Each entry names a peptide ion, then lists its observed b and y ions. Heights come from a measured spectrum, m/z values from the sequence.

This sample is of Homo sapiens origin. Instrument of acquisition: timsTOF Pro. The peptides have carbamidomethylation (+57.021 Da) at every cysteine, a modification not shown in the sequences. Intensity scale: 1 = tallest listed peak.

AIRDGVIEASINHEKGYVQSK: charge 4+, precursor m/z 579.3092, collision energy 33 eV
341.182; 0.914 "y6++"
456.257; 0.653 "b4"
461.272; 0.520 "y4"
513.278; 0.425 "b5"
563.317; 0.977 "b11++"
595.302; 1.000 "y10++"
612.346; 0.984 "b6"
651.844; 0.851 "y11++"
681.357; 0.071 "y6"
725.430; 0.417 "b7"
753.389; 0.071 "b14++"
795.400; 0.614 "y14++"
809.452; 0.488 "y7"
854.473; 0.953 "b8"
1189.596; 0.425 "y10"

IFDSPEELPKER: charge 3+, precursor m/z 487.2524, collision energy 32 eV
450.743; 0.527 "y7++"
499.269; 1.000 "y8++"
529.309; 0.598 "y4"
542.785; 0.633 "y9++"
642.393; 0.674 "y5"
771.436; 0.473 "y6"
900.479; 0.840 "y7"
997.531; 0.130 "y8"
1084.563; 0.053 "y9"

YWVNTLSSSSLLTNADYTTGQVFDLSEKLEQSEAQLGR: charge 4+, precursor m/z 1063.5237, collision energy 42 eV
350.150; 0.377 "b2"
449.218; 0.754 "b3"
544.320; 0.631 "y5"
737.878; 0.702 "y13++"
777.393; 0.640 "b6"
794.420; 1.000 "y14++"
851.934; 0.886 "y15++"
864.425; 0.482 "b7"
888.453; 0.175 "y8"
925.468; 0.544 "y16++"
1039.032; 1.000 "y18++"
1067.542; 0.579 "y19++"
1125.521; 0.456 "b10"
1168.590; 0.526 "y21++"
1250.122; 0.974 "y22++"
1307.635; 0.614 "y23++"
1351.689; 0.526 "b12"
1452.737; 0.903 "b13"

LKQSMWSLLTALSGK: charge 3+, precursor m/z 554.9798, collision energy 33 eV
291.166; 1.000 "y3"
370.245; 0.481 "b3"
404.250; 0.377 "y4"
475.287; 0.372 "y5"
544.302; 0.514 "b9++"
576.335; 0.432 "y6"
588.317; 0.432 "b5"
689.419; 0.443 "y7"
774.397; 0.421 "b6"
802.503; 0.361 "y8"
861.429; 0.284 "b7"
889.535; 0.049 "y9"
974.513; 0.153 "b8"
1188.645; 0.049 "b10"
1549.841; 0.049 "y14"

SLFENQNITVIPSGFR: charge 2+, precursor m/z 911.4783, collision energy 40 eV
322.187; 0.030 "y2"
379.209; 0.243 "y3"
466.241; 0.151 "y4"
477.234; 0.293 "b4"
563.294; 1.000 "y5"
591.277; 0.189 "b5"
676.378; 0.355 "y6"
719.336; 0.358 "b6"
775.446; 0.027 "y7"
833.379; 0.065 "b7"
876.494; 0.648 "y8"
946.463; 0.243 "b8"
989.578; 0.133 "y9"
1047.510; 0.145 "b9"
1103.621; 0.142 "y10"
1146.579; 0.142 "b10"
1259.663; 0.260 "b11"

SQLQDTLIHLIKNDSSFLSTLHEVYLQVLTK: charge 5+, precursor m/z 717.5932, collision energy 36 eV
216.098; 0.263 "b2"
361.245; 0.615 "y3"
460.313; 0.449 "y4"
518.775; 0.539 "b9++"
615.348; 0.224 "y10++"
701.456; 0.737 "y6"
765.930; 0.763 "y13++"
810.441; 0.423 "b14++"
822.472; 0.647 "y14++"
864.519; 0.295 "y7"
939.522; 0.494 "y16++"
963.587; 0.250 "y8"
1040.552; 1.000 "y18++"
1092.630; 0.224 "y9"
1097.573; 0.577 "y19++"
1161.621; 0.321 "y20++"

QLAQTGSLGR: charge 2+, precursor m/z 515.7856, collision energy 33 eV
242.150; 0.950 "b2"
313.187; 0.331 "b3"
432.257; 0.190 "y4"
489.278; 0.554 "y5"
590.326; 0.595 "y6"
718.384; 0.645 "y7"
789.421; 1.000 "y8"
902.505; 0.512 "y9"

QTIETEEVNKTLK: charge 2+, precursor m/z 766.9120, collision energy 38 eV
343.198; 0.854 "b3"
361.245; 0.317 "y3"
489.340; 1.000 "y4"
603.382; 0.780 "y5"
831.493; 0.512 "y7"
960.536; 0.792 "y8"
1061.584; 0.744 "y9"
1190.626; 0.805 "y10"

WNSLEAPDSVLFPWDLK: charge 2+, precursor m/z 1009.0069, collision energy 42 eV
630.288; 0.988 "b5"
658.356; 0.683 "y5"
701.325; 1.000 "b6"
913.405; 0.512 "b8"
1099.505; 0.549 "b10"
1316.688; 0.744 "y11"
1387.726; 0.342 "y12"

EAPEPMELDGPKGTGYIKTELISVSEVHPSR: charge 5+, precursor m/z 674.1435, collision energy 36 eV
359.204; 0.726 "y3"
455.741; 0.185 "y8++"
496.263; 0.669 "y4"
555.799; 0.726 "y10++"
595.331; 0.597 "y5"
724.374; 1.000 "y6"
727.386; 0.573 "y13++"
811.406; 0.693 "y7"
910.474; 0.314 "y8"
997.506; 0.686 "y9"
1110.590; 0.347 "y10"
1453.765; 0.266 "y13"